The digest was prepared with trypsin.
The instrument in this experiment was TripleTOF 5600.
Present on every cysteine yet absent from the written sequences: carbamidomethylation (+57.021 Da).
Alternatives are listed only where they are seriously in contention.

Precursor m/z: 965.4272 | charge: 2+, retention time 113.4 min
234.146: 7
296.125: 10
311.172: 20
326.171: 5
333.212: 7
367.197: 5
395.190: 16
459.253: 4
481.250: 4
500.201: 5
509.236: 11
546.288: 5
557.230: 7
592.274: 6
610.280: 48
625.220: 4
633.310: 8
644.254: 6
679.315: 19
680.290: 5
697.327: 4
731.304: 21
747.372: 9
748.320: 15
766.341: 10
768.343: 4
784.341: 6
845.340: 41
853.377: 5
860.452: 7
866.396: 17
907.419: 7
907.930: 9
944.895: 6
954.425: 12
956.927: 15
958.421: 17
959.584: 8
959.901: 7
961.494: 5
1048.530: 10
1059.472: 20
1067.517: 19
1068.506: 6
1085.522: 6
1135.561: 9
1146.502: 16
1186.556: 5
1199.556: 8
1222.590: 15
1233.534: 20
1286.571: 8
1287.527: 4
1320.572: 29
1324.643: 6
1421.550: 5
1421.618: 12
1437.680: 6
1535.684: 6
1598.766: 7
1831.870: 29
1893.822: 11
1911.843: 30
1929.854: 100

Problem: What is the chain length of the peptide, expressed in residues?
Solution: 19 residues.

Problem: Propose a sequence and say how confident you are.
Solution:
1. (-17.03)-QSPVNTSSSTLNSSGS(+79.97)VSK (0.95)

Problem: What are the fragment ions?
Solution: 234.15 = y2+; 296.13 = b3+; 311.17 = internal PVN; 333.21 = y3+; 367.20 = a4+; 395.19 = b4+; 459.25 = y5-H3PO4+; 481.25 = y10-H3PO4++; 509.24 = b5+; 546.29 = y6-H3PO4+; 557.23 = y5+; 592.27 = b6-H2O+; 610.28 = b6+; 633.31 = y7-H3PO4+; 644.25 = y6+; 679.32 = b7-H2O+; 680.29 = b7-NH3+; 697.33 = b7+; 731.30 = y7+; 747.37 = y8-H3PO4+; 766.34 = b8-H2O+; 768.34 = y15++; 784.34 = b8+; 845.34 = y8+; 853.38 = b9-H2O+; 860.45 = y9-H3PO4+; 866.40 = y17++; 954.43 = b10-H2O+; 956.93 = parent-NH3++; 958.42 = y9+; 961.49 = y10-H3PO4+; 1048.53 = y11-H3PO4+; 1059.47 = y10+; 1067.52 = b11-H2O+; 1085.52 = b11+; 1135.56 = y12-H3PO4+; 1146.50 = y11+; 1199.56 = b12+; 1222.59 = y13-H3PO4+; 1233.53 = y12+; 1286.57 = b13+; 1320.57 = y13+; 1421.62 = y14+; 1437.68 = y15-H3PO4+; 1535.68 = y15+; 1929.85 = parent+

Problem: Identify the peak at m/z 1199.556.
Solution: m/z 1199.556 corresponds to b12+, i.e. the first 12 residues (QSPVNTSSSTLN), charge 1+.

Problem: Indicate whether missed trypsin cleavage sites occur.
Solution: The peptide contains none.